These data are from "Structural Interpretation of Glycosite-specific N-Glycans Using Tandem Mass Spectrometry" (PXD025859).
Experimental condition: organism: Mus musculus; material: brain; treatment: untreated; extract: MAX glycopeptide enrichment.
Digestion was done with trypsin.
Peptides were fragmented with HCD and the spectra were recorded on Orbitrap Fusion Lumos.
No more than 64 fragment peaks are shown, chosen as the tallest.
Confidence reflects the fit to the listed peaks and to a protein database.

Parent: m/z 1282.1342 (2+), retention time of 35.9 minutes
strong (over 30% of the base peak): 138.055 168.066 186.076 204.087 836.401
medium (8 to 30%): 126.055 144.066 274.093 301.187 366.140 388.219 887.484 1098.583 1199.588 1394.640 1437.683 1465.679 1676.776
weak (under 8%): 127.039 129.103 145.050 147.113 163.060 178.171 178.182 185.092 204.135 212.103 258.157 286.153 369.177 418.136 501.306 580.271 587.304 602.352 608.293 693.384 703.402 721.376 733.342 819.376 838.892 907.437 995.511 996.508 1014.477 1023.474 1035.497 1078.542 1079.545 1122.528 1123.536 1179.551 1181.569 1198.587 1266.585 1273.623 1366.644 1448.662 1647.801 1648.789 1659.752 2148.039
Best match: REHANIDAQSGSQAPNPSTTISPGK (confidence 0.99)
Modifications: none | Theoretical neutral mass: 2562.2423 Da | Precursor error: +4.5 ppm | Explained intensity: 41% | Bonds covered: 19 of 24 | Protein: NAD-dependent protein deacetylase sirtuin-2 (Sirt2, Q8VDQ8) | Location: 347-371 | Organism: Mus musculus
Explained peaks: 836.401 b7, 301.187 y3, 1465.679 b14, 388.219 y4, 1437.683 a14, 1676.776 b16, 887.484 y9, 1394.640 b13, 1098.583 y11, 1035.497 b9, 129.103 y1-18, 204.135 y2, 1648.789 a16, 1273.623 p-17^2+, 733.342 b14^2+, 602.352 y6, 258.157 a2, 1123.536 b22-17^2+, 721.376 b6, 1366.644 a13, 907.437 b8, 147.113 y1, 1023.474 b20-17^2+, 1659.752 b16-17, 1448.662 b14-17, 703.402 y7, 693.384 a6, 608.293 b5, 838.892 b16^2+, 1179.551 b11, 819.376 b7-17, 501.306 y5, 1266.585 b12, 1122.528 b10, 587.304 int. PSTTIS, 286.153 b2